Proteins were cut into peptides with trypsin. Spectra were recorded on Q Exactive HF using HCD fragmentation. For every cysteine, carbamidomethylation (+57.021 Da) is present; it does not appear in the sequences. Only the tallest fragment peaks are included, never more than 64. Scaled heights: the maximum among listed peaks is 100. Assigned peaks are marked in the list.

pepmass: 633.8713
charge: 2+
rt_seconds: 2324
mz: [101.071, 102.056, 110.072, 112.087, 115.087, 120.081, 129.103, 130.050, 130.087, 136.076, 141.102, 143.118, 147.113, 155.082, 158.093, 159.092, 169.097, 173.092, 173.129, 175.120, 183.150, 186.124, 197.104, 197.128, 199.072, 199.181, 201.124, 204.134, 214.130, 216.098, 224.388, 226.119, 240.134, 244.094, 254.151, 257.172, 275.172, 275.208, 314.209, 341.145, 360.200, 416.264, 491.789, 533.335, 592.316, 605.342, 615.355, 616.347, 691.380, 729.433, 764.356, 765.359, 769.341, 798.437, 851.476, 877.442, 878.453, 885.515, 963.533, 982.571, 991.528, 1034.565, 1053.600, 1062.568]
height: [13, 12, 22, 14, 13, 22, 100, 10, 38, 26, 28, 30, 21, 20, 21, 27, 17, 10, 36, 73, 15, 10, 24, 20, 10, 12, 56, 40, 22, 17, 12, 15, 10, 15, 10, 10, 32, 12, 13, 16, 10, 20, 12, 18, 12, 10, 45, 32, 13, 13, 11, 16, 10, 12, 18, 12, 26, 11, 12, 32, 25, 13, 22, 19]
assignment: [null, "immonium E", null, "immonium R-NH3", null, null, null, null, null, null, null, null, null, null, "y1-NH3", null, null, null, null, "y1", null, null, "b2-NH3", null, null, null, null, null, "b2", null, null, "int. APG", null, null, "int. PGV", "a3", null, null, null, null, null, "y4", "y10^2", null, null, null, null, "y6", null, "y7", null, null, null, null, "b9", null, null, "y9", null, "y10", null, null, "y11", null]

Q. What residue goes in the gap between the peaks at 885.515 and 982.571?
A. The residue matching the gap of 97.056 is proline (P), residue mass 97.053.

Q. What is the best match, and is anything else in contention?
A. GRAPGVIAEALGR (prob. 99%)

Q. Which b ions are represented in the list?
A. b2 and b9.

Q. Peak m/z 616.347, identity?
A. The annotation at m/z 616.347 is y6, which stands for the last 6 residues (AEALGR), charge 1+.

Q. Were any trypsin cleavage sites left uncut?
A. missed=1; after R2.